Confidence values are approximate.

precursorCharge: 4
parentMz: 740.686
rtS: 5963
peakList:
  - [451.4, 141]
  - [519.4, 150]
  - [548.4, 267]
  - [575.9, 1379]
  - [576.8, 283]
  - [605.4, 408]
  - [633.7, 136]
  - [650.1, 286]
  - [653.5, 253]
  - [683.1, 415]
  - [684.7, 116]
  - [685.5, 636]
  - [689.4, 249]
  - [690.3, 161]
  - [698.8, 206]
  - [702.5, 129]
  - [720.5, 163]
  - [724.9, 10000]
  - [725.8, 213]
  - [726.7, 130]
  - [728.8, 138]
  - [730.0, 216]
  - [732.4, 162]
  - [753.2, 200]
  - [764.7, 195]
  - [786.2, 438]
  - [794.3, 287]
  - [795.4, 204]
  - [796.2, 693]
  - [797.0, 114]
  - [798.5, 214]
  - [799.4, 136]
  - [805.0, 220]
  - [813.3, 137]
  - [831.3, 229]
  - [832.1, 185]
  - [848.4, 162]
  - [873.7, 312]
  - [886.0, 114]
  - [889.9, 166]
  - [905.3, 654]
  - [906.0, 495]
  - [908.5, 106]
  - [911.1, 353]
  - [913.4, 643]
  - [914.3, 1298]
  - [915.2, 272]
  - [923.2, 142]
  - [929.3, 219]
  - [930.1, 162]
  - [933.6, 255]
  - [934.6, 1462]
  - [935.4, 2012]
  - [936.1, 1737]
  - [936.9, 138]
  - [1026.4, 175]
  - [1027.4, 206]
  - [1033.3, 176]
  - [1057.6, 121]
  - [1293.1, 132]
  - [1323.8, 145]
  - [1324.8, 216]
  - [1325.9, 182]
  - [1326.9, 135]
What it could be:
#1 [+304.2071]-M[+15.9949]EGDLK[+304.2071]APEVDIK[+304.2071]GPK[+304.2071], confident, 99%
Mods: a TMTpro tag on the N-terminus, oxidation on M1, a TMTpro tag on K6, a TMTpro tag on K13 and a TMTpro tag on K16
Calculated monoisotopic mass: 2958.7206 Da
Backbone bonds with an ion: 7 of 15
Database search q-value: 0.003
Species: Homo sapiens
Neutral mass: 2958.715 Da
Residues the ladder does not order: M1-D4, L5-K6, P8-E9, V10-D11, I12-K13, P15-K16
Annotation:
- 548.4: y2
- 575.9: y5++
- 605.4: y3
- 650.1: b6++
- 683.1: y7++
- 685.5: b7++
- 724.9: b8-H2O++
- 753.2: b4
- 796.2: y9++
- 798.5: b9++

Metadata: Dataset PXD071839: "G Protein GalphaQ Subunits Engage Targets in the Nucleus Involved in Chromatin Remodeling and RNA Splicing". Derived from Homo sapiens. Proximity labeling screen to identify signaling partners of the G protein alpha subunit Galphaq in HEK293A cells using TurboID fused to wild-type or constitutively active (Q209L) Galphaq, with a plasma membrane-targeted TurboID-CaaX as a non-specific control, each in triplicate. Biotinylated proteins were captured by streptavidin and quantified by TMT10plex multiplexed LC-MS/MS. Recorded for this sample: strain: HEK293A; material: cells; extract: streptavidin pulldown of biotinylated proteins; multiplexed conditions: Galphaq(Q209L)-TurboID, Galphaq(wild type)-TurboID, TurboID-CaaX control. Enzymatic digestion was performed using trypsin. Fragmentation by CID; spectra measured on Orbitrap Fusion. Fragment masses are of low resolution, good to about 0.5 m/z.